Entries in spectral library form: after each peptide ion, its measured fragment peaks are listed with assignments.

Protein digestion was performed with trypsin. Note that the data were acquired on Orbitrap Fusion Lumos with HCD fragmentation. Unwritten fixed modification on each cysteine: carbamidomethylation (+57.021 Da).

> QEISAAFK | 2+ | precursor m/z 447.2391
#1 110.071; 6
#2 120.081; 23 "imm. F"
#3 129.102; 32 "y1-18"
#4 130.086; 19 "y1-17"
#5 136.075; 23
#6 147.112; 42 "y1"
#7 149.023; 12
#8 149.045; 14
#9 175.119; 7
#10 178.258; 6
#11 178.268; 17
#12 195.076; 11
#13 201.123; 13 "int. IS"
#14 212.102; 10
#15 213.087; 10
#16 230.113; 26 "a2"
#17 240.097; 18 "b2-18"
#18 241.081; 15 "b2-17"
#19 276.171; 6 "y2-18"
#20 294.181; 38 "y2"
#21 308.160; 7
#22 341.018; 8
#23 343.015; 29
#24 359.028; 20
#25 361.026; 84
#26 365.218; 22 "y3"
#27 423.188; 10
#28 431.086; 8
#29 436.255; 23 "y4"
#30 438.234; 89 "p-18^2"
#31 441.198; 7 "b4-17"
#32 511.251; 19 "b5-18"
#33 523.287; 100 "y5"
#34 547.284; 10
#35 582.288; 38 "b6-18"
#36 636.371; 41 "y6"
#37 651.346; 12
#38 679.377; 6
#39 729.355; 8 "b7-18"
#40 765.415; 7 "y7"
Confidence: very high

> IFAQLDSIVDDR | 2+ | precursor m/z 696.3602
#1 129.102; 6
#2 136.075; 24
#3 143.117; 14
#4 147.112; 7
#5 173.128; 6
#6 175.119; 11 "y1"
#7 178.257; 11
#8 178.267; 100
#9 199.180; 5
#10 233.164; 24 "a2"
#11 234.145; 6
#12 235.074; 8
#13 235.144; 30
#14 254.150; 10
#15 258.090; 8
#16 261.159; 13 "b2"
#17 263.138; 24
#18 290.147; 7 "y2"
#19 405.170; 7 "y3"
#20 504.240; 6 "y4"
#21 516.276; 5
#22 625.663; 13
#23 704.360; 10 "y6"
#24 726.403; 6
#25 743.411; 58
#26 749.431; 6
#27 752.907; 8
#28 819.383; 14 "y7"
#29 856.500; 6
#30 857.494; 9
#31 866.467; 10
#32 877.485; 9
#33 932.465; 18 "y8"
#34 990.578; 7
#35 1015.569; 17
#36 1016.559; 8
#37 1060.523; 7 "y9"
#38 1128.656; 12
#39 1131.563; 28 "y10"
#40 1398.546; 5
Confidence: very high